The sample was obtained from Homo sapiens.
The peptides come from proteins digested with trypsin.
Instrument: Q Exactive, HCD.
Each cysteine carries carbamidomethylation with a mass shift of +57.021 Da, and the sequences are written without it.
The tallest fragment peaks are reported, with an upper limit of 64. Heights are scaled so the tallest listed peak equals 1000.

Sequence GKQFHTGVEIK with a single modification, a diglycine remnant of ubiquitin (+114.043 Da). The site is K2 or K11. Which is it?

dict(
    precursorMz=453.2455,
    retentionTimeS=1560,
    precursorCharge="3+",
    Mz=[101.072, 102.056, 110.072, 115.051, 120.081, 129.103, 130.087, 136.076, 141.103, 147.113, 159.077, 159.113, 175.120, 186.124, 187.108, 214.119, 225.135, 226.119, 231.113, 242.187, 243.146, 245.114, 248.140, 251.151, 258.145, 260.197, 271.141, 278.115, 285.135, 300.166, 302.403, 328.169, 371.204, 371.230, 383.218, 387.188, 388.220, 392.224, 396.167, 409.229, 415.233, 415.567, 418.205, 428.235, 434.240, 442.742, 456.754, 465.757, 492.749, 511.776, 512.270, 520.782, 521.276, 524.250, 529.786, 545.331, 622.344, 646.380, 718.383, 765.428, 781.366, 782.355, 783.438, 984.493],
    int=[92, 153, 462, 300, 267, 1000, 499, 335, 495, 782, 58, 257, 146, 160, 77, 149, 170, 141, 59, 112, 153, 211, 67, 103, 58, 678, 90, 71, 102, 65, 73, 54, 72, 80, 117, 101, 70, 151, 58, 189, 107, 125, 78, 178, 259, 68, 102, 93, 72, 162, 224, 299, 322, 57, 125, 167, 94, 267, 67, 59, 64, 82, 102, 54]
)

The peptide is GK[+114.0429]QFHTGVEIK; the site is K2. On the basis of y1+ at 147.113, y2+ at 260.197 and y6+ at 646.380, the site that fits is K2, not K11.

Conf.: confident, 99%
Interpreted peaks: 147.113 [y1+ +K], 260.197 [y2+ +I], 545.331 [y5+ +GVE], 646.380 [y6+ +T], 783.438 [y7+ +H], 392.224 [y7++], 465.757 [y8++ +F], 529.786 [y9++ +Q], 434.240 [y10+++ +K[+114.0429]], 300.166 [b2+ +GK[+114.0429]], 129.103 [y1-H2O+], 130.087 [y1-NH3+], 242.187 [y2-H2O+], 371.230 [y3-H2O+], 765.428 [y7-H2O+], 383.218 [y7-H2O++], 456.754 [y8-H2O++], 520.782 [y9-H2O++], 521.276 [y9-NH3++], 159.077 [int. TG], 258.145 [int. TGV], 285.135 [int. FH], 371.204 [int. K[+114.0429]Q], 387.188 [int. TGVE], 101.072 [imm. Q], 102.056 [imm. E], 110.072 [imm. H], 120.081 [imm. F]